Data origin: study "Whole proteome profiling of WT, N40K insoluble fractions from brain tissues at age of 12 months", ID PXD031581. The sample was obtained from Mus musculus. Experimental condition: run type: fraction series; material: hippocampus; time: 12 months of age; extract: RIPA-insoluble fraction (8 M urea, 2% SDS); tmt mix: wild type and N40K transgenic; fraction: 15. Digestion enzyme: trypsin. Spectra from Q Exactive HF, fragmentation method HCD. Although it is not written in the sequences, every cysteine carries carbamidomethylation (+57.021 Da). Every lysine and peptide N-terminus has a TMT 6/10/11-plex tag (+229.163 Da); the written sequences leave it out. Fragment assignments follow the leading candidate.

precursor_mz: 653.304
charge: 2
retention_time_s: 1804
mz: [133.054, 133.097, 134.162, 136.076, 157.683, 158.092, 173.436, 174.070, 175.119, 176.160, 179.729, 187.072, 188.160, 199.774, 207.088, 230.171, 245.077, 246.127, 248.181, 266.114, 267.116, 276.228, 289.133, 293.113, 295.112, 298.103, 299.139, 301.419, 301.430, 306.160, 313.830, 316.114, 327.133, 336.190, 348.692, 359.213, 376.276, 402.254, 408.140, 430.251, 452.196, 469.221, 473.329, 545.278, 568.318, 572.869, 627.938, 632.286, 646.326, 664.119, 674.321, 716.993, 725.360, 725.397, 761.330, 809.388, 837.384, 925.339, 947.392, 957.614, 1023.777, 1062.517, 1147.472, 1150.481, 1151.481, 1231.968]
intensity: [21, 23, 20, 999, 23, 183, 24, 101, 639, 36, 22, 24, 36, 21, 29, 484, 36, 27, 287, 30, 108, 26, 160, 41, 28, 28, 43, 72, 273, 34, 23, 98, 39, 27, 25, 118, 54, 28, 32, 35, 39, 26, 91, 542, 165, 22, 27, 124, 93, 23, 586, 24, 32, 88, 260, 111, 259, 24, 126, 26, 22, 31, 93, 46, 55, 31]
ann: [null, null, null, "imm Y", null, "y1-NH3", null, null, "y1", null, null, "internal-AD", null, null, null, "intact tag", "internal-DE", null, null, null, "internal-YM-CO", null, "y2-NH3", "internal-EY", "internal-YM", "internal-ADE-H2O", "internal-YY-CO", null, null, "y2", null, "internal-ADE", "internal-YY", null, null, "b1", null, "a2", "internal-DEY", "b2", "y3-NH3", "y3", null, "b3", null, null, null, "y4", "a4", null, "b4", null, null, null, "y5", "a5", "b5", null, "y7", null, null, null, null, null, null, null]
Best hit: EADEYYMR
Est. probability: 99%
Chemical formula: C54[13C]4H85N12[15N]O19S; Matched intensity: 73%; Species: Mus musculus; Order not shown by the fragments: none